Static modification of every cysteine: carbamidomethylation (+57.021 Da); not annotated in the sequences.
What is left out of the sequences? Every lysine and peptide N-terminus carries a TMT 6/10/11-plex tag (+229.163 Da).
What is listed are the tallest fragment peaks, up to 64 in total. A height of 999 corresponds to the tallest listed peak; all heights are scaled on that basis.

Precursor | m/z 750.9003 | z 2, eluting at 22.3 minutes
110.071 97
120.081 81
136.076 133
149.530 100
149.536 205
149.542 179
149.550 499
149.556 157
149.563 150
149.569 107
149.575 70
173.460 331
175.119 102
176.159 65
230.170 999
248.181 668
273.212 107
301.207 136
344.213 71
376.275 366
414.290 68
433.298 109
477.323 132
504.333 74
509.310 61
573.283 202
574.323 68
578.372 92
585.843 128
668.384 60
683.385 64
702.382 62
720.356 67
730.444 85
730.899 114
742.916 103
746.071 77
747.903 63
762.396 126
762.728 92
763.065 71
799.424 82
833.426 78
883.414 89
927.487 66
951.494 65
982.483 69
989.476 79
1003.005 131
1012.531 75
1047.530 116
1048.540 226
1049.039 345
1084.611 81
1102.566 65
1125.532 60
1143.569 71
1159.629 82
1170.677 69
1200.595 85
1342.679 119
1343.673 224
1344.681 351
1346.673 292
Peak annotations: 230.170 tag ion | 376.275 y(1) | 301.207 b(1) | 136.076 immonium Y | 273.212 a(1) | 1200.595 y(7) | 799.424 y(4) | 833.426 b(5) | 414.290 b(2) | 574.323 b(3) | 927.487 y(5) | 702.382 b(4) | 668.384 y(3) | 1125.532 b(7)
Proposed sequence: ALCQMYEK (0.90)
Modifications: only the fixed ones
Chemical formula: C60[13C]8H111N13[15N]2O18S2
Error: -1.4 ppm
Bonds covered: 6 of 7
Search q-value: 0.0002
Source protein: TBC1 domain family member 21 (TBC1D21, Q8IYX1)
Residues: 96-103
Taxon: Homo sapiens
Precursor neutral mass: 1499.786 Da

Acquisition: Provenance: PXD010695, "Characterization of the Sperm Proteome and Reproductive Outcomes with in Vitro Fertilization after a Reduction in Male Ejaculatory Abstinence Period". Species sampled: Homo sapiens. Conditions of this sample: material: sperm from semen; clinical group: normal. Peptides were produced with trypsin as the protease. Acquisition details: instrument Orbitrap Fusion, fragmentation HCD.